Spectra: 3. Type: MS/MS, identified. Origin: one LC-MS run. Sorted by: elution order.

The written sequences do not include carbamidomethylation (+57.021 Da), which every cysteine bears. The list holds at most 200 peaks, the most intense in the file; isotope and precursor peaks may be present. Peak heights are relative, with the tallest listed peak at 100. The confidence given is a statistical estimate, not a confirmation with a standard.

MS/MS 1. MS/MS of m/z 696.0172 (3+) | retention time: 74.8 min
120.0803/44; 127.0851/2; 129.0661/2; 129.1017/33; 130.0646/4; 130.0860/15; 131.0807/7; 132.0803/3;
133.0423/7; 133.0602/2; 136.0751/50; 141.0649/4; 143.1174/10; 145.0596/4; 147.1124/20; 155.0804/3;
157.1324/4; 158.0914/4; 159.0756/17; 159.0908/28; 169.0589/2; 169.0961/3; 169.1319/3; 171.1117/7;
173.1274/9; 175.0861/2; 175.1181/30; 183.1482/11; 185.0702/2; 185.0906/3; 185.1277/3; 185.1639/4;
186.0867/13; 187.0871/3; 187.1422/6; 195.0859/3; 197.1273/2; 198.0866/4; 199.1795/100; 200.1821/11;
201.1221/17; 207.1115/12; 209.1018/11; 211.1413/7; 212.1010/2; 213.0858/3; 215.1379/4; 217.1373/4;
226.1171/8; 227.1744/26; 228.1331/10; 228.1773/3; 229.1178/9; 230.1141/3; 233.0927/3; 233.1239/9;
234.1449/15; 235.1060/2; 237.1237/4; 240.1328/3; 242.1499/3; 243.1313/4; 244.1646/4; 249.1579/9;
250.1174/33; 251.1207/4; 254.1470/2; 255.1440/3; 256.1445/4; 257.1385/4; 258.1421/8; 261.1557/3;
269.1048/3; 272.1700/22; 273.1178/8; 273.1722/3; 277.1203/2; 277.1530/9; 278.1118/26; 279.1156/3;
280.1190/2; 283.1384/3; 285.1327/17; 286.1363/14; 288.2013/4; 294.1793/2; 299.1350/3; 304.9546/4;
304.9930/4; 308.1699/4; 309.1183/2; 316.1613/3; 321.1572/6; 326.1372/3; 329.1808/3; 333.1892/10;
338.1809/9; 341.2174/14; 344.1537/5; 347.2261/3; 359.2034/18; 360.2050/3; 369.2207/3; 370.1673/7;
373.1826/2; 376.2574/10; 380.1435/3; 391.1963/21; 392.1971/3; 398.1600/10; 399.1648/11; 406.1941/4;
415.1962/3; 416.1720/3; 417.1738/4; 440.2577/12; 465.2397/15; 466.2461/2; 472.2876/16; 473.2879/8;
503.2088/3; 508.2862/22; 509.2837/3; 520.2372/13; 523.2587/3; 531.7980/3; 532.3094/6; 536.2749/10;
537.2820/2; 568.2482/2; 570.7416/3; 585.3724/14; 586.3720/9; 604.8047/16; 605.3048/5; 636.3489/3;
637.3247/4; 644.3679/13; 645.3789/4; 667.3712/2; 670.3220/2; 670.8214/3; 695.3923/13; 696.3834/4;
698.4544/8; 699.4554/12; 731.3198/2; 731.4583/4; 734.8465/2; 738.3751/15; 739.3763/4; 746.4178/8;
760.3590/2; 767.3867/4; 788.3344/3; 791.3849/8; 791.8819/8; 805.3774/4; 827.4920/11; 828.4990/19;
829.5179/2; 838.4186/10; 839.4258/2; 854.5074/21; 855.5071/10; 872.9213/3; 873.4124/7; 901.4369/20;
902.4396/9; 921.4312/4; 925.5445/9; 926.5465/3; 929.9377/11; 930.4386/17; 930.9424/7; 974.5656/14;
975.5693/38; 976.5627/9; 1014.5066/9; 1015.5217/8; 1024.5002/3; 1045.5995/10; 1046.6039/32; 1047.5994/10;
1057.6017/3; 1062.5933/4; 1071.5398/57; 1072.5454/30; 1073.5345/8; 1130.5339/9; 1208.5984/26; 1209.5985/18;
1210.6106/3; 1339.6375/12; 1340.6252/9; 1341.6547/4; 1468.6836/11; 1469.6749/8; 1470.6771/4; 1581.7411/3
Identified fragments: 136.08 = imm. Y, 158.09 = y1-NH3, 175.12 = y1, 199.18 = a2, 200.18 = a2 iso1, 227.17 = b2, 228.18 = b2 iso1, 308.17 = internal HGL, 321.16 = y2-NH3, 338.18 = y2, 341.22 = b3, 391.20 = internal INY, 392.20 = internal INY iso1, 406.19 = internal YIE, 508.29 = y4, 520.24 = internal NYIE, 604.80 = y10++, 605.30 = y10++ iso1, 637.32 = y5, 670.32 = y11++, 670.82 = y11++ iso1, 734.85 = y12++, 738.38 = y6, 739.38 = y6 iso1, 791.38 = y13++, 791.88 = y13++ iso1, 872.92 = y14++, 901.44 = y7, 902.44 = y7 iso1, 921.43 = y15-NH3++, 929.94 = y15++, 930.44 = y15++ iso1, 930.94 = y15++ iso2, 1014.51 = b8, 1208.60 = y10, 1209.60 = y10 iso1, 1210.61 = y10 iso2, 1339.64 = y11, 1468.68 = y12, 1469.67 = y12 iso1, 1470.68 = y12 iso2
Best match: LINYIEMHGLYTEGIYR with an M+1 precursor
Assignment confidence: 99%
Other candidates: none
Calculated monoisotopic mass: 2084.0401 Da
Matched intensity: 30%
Order taken from the database: G9-L10, G14-I15

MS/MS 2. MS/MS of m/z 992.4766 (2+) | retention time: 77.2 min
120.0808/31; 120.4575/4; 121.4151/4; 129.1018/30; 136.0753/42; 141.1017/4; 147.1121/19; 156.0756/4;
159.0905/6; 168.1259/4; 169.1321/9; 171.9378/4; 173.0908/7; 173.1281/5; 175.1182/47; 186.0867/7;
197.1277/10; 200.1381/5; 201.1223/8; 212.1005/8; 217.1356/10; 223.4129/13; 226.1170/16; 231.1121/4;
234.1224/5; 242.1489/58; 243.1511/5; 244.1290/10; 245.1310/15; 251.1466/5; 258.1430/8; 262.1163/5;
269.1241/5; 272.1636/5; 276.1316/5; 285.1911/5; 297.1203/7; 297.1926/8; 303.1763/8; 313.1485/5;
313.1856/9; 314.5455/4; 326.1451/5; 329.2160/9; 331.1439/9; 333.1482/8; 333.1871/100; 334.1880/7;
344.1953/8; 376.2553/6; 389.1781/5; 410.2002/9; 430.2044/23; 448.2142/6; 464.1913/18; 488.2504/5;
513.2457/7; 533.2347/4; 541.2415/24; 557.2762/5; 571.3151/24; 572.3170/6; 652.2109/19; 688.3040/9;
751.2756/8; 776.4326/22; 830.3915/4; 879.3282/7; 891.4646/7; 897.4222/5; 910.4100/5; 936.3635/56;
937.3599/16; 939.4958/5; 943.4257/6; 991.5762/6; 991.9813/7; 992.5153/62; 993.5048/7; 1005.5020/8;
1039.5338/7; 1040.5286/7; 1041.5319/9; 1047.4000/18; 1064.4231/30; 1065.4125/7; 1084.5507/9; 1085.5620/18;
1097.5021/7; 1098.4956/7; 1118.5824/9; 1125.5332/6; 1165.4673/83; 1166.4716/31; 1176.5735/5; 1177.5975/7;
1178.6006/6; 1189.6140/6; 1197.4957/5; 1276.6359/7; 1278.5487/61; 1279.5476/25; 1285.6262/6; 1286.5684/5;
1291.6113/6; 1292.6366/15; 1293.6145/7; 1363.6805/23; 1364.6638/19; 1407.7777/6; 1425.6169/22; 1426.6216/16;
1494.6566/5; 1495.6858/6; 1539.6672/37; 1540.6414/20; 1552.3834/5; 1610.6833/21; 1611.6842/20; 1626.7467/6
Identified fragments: 120.08 = imm. F, 175.12 = y1, 217.14 = a2, 245.13 = b2, 303.18 = y2, 776.43 = y6, 891.46 = y7, 1005.50 = y8, 1118.58 = y9, 1189.61 = y10, 1276.64 = y11, 1363.68 = y12
Best match: LMNDFSSALNN[+0.9840]FQVVQR
Assignment confidence: 85%
Other candidates: something else (15%)
Calculated monoisotopic mass: 1982.9520 Da
Matched intensity: 12%
Order taken from the database: L1-M2, N3-F5, F12-V15

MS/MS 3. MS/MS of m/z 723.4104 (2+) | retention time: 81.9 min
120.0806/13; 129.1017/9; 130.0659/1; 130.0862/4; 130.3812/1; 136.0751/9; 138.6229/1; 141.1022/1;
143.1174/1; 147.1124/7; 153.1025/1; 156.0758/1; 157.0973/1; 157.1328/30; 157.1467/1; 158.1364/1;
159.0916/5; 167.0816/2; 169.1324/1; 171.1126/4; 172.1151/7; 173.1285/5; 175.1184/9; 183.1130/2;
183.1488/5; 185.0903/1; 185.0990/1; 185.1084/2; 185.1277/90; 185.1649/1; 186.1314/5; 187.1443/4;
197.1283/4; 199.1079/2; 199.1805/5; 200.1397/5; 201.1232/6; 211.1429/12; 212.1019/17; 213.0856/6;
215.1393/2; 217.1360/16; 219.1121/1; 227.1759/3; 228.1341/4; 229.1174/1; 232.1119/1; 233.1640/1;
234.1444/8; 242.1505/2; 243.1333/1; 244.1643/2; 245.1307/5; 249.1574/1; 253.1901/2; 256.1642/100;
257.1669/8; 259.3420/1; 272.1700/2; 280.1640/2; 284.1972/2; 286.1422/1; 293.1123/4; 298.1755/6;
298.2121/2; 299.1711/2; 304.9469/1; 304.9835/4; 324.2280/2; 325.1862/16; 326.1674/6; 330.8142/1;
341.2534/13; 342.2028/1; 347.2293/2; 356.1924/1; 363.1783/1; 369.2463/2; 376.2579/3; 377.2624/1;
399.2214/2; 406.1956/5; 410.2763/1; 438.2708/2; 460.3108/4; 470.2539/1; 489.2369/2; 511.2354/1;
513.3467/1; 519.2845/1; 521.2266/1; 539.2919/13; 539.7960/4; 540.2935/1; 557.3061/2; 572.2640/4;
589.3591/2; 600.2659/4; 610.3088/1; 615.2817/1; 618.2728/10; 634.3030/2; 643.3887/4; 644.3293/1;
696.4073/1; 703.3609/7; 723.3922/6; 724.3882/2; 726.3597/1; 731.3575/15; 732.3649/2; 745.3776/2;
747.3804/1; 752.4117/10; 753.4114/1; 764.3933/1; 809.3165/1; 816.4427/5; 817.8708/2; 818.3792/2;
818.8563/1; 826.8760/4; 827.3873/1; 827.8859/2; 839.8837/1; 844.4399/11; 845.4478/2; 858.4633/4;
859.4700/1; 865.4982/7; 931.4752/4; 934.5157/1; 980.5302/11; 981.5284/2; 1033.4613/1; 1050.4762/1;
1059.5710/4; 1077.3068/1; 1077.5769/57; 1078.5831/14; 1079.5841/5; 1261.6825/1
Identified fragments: 129.10 = y1-H2O, 130.09 = y1-NH3, 136.08 = imm. Y, 147.11 = y1, 157.13 = a2, 158.14 = a2 iso1, 173.13 = internal IS-CO, 183.11 = internal IS-H2O, 183.15 = internal LP-CO, 185.09 = internal PN[+0.9840]-CO, 185.13 = b2, 186.13 = b2 iso1, 199.18 = internal LI-CO, 201.12 = internal IS, 211.14 = internal LP, 213.09 = internal PN[+0.9840], 215.14 = internal EL-CO, 227.18 = internal LI, 229.12 = internal N[+0.9840]I, 234.14 = y2, 243.13 = internal EL, 256.16 = b3, 257.17 = b3 iso1, 293.11 = internal YE, 326.17 = internal LPN[+0.9840], 341.25 = a4, 347.23 = y3, 369.25 = b4, 406.20 = internal IYE, 460.31 = y4, 539.29 = y9++, 539.80 = y9++ iso1, 540.29 = y9++ iso2, 589.36 = y5, 618.27 = internal PN[+0.9840]IYE, 731.36 = internal PN[+0.9840]IYEL, 732.36 = internal PN[+0.9840]IYEL iso1, 752.41 = y6, 753.41 = y6 iso1, 865.50 = y7, 980.53 = y8, 981.53 = y8 iso1, 1059.57 = y9-H2O, 1077.58 = y9, 1078.58 = y9 iso1, 1079.58 = y9 iso2, 1261.68 = y11
Best match: LAALPN[+0.9840]IYELISK
Assignment confidence: 99%
Other candidates: none
Calculated monoisotopic mass: 1444.8177 Da
Matched intensity: 66%
Order taken from the database: L1-A2

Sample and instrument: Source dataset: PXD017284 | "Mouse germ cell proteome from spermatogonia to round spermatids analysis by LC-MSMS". The sample was prepared from Mus musculus. Sample conditions: material: male germ cells; fraction: fraction 4. Proteolysis: trypsin. Spectra from Q Exactive HF, fragmentation method HCD.